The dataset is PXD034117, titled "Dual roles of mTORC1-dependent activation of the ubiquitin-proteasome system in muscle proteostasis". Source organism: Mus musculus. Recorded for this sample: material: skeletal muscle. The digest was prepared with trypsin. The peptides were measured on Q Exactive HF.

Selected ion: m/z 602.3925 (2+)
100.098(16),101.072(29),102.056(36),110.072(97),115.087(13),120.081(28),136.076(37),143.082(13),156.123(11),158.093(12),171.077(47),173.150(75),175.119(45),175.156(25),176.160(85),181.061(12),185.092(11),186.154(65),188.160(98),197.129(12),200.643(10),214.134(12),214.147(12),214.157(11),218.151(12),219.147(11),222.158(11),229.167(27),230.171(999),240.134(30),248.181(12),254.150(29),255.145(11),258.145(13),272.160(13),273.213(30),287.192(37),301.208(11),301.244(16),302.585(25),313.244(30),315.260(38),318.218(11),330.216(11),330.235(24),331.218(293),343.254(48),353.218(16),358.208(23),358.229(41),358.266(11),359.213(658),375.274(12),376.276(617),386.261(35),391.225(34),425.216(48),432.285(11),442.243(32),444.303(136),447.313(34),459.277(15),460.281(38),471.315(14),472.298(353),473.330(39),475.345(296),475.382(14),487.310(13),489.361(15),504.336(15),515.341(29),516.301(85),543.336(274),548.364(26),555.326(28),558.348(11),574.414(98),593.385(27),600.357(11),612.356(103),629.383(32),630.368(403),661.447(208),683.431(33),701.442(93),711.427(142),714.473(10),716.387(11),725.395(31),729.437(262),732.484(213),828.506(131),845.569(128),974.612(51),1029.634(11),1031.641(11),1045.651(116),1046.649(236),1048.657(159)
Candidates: {"(+229.16)-EIASVVK(+229.16)": "very strong"}
Elemental formula: C49[13C]8H100N10[15N]2O15
Theoretical neutral mass: 1202.7640 Da
Error: +5.3 ppm
Bonds covered: 6 of 6
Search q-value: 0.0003
Source protein: Aspartate aminotransferase, mitochondrial (Got2, P05202)
Residues: 228-234
Protein's organism: Mus musculus
Interpreted peaks:
- 102.056: imm(E)
- 230.171: whole tag
- 240.134: int(ASV-18)
- 254.150: int(IAS-18)
- 258.145: int(ASV)
- 272.160: int(IAS)
- 331.218: a1
- 358.229: y5-17^2
- 358.266: y1-18
- 359.213: b1
- 376.276: y1
- 444.303: a2
- 472.298: b2
- 475.345: y2
- 515.341: a3
- 543.336: b3
- 574.414: y3
- 593.385: parent-18^2
- 612.356: b4-18
- 630.368: b4
- 661.447: y4
- 701.442: a5
- 711.427: b5-18
- 714.473: y5-18
- 729.437: b5
- 732.484: y5
- 828.506: b6
- 845.569: y6